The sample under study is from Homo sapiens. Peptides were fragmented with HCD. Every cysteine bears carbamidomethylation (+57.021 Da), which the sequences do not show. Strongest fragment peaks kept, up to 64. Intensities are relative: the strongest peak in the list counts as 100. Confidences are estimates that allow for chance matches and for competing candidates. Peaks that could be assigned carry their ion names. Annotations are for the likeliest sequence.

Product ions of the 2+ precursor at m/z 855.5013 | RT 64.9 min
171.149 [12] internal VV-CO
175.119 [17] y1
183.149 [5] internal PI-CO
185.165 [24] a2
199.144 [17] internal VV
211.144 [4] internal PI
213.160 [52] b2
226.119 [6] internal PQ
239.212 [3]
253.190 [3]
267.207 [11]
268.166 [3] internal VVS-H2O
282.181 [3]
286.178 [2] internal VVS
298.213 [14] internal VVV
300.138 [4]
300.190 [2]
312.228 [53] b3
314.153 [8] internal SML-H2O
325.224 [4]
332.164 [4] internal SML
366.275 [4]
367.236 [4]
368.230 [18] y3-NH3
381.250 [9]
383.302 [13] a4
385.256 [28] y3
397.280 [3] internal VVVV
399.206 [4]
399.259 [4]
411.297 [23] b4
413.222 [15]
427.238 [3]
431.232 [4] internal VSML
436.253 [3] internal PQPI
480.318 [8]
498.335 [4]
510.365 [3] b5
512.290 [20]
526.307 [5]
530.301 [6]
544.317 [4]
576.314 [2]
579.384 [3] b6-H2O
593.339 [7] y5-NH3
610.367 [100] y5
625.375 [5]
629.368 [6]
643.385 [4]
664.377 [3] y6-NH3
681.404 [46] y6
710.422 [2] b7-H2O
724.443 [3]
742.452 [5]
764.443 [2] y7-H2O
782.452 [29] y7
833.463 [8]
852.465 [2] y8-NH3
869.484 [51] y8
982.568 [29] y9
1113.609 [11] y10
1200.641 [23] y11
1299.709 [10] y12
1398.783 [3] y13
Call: LVVVVSMLSTAPQPIR
Certainty: very high
Molecular formula: C77H136N20O21S
Calculated mass: 1708.9910 Da
Precursor mass error: -1.7 ppm
Explained intensity: 81%
Cleavages seen: 12 of 15
From protein: ADP-ribosylation factor-binding protein GGA1 (GGA1, Q9UJY5)
Location: 541-556
Measured neutral mass: 1708.988 Da
Order taken from the database: L1-V2, P12-Q13, P14-I15